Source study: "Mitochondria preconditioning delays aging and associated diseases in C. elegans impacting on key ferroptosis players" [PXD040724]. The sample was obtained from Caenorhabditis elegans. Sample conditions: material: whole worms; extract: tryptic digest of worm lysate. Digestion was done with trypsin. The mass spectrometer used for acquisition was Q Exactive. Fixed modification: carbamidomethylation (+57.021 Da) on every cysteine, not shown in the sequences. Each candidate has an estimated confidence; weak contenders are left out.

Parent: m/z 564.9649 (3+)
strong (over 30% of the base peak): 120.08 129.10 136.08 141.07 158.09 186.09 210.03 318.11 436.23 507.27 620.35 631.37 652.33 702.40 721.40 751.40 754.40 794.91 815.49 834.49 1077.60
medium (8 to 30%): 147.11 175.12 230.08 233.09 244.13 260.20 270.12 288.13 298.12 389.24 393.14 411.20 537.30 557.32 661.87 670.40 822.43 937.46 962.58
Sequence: NAGEMIDKLTLAFNR
Conf.: near certain
Could also be: nothing close
Precursor mass error: +3.8 ppm
Bond coverage: 9 of 14
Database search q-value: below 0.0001
Organism: Caenorhabditis elegans
Measured neutral mass: 1691.873 Da
Residues whose order the peaks leave open: N1-A2, G3-I6, F13-N14
Explained peaks:
imm. F: 120.08
a2: 158.09
y1: 175.12
b2: 186.09
int. DK: 244.13
int. GEM: 318.11
y3: 436.23
y4: 507.27
y5: 620.35
y6: 721.40
y13²⁺: 754.40
y7: 834.49
y8: 962.58
y9: 1077.60
Likely co-fragmented peptide: YDKTVFDAVDNYLK, 3+, precursor 564.28. Ions: y1 147.11, y2 260.20, y5 652.33, y6 751.40, y7 822.43, y8 937.46